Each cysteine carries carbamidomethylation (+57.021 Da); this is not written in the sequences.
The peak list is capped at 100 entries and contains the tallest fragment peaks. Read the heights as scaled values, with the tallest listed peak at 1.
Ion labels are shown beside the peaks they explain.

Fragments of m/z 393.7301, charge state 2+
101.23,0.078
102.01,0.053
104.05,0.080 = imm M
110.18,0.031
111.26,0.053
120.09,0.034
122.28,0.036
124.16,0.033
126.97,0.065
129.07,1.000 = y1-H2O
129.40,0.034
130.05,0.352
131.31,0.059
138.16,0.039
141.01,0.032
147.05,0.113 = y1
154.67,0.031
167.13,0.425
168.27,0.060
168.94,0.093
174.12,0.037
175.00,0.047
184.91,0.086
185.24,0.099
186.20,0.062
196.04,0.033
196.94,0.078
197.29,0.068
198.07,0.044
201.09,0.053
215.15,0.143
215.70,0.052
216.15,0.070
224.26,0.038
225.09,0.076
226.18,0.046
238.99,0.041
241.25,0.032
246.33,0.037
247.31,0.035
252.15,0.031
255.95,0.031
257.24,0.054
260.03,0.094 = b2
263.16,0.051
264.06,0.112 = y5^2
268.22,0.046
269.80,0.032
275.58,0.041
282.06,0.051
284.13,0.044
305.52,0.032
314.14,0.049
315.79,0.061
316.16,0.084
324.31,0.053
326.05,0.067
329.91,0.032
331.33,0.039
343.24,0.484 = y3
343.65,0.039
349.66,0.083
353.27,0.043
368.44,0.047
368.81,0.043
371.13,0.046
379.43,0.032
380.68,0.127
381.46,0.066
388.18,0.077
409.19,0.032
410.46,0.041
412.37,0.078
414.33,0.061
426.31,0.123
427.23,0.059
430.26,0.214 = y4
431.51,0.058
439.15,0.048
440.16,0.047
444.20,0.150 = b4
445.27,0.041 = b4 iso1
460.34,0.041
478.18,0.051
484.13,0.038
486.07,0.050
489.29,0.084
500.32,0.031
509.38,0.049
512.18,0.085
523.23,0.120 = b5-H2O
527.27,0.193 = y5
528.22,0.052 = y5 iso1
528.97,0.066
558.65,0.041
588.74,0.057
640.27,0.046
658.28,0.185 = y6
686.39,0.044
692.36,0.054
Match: KMPSPVK [confident, 99%]
Modifications: none
Precursor error: -1.6 ppm
Explained intensity: 35%
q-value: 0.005
Protein: Uncharacterized protein (CHLRE_12g494750v5, A8JDN4)
Protein positions: 49-55
Organism: Chlamydomonas reinhardtii
Stretches of unproven order: P5-V6

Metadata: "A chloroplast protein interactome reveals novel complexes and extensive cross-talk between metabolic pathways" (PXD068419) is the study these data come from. The specimen is from Chlamydomonas reinhardtii. Recorded for this sample: material: cells; genotype: expressing Venus-3xFLAG-tagged chloroplast protein; treatment: anti-FLAG affinity purification; medium: TP medium, air bubbling, 150 umol photons m-2 s-1 light; extract: FLAG pull-down eluate, in-gel tryptic digest. Protein digestion was performed with trypsin. Mass spectrometer used: Orbitrap Fusion Lumos. Fragments were measured at unit resolution, so match them within 0.5 m/z.